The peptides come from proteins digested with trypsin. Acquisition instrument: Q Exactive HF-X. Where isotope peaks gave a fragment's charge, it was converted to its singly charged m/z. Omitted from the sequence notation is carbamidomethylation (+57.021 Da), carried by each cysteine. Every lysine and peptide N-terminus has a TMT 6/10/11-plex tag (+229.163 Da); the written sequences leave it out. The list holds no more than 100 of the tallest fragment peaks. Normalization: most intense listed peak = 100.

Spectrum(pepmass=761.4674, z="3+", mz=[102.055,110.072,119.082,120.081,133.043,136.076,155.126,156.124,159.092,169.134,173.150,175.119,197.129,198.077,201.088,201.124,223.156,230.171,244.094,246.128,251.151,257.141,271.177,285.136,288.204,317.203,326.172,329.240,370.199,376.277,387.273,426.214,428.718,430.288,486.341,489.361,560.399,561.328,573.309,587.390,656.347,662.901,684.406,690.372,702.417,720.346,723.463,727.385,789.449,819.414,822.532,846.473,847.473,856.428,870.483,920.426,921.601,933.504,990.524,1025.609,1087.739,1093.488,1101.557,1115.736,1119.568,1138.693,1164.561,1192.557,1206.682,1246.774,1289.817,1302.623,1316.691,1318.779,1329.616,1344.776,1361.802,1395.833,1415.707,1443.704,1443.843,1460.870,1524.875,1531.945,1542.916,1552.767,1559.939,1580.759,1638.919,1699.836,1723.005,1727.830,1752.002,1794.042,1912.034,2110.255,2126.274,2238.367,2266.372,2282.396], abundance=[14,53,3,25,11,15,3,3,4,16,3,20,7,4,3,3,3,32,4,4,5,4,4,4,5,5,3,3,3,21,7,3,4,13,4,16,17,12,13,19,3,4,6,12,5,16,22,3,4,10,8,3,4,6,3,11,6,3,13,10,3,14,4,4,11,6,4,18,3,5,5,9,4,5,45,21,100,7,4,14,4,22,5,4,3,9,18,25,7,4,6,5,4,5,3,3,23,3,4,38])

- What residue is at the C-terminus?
  Lysine, K.

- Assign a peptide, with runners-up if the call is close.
  RKTVTAMDVVYALK [near certain, 99%]

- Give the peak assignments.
  imm. Y = 136.076 | tag ion = 230.171 | y1 = 376.277 | y2 = 489.361 | y3 = 560.399 | y4 = 723.463 | y5 = 822.532 | y6 = 921.601 | a6 = 1087.739 | b6 = 1115.736 | b7 = 1246.774 | b8-NH3 = 1344.776 | b8 = 1361.802 | b9-NH3 = 1443.843 | b9 = 1460.870 | a10 = 1531.945 | b10-NH3 = 1542.916 | b10 = 1559.939 | b11 = 1723.005 | b12 = 1794.042 | prec = 2282.396

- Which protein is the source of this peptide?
  Histone H4 (H4C1, P62805), residues 79 to 92.

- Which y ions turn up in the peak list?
  y1, y2, y3, y4, y5 and y6.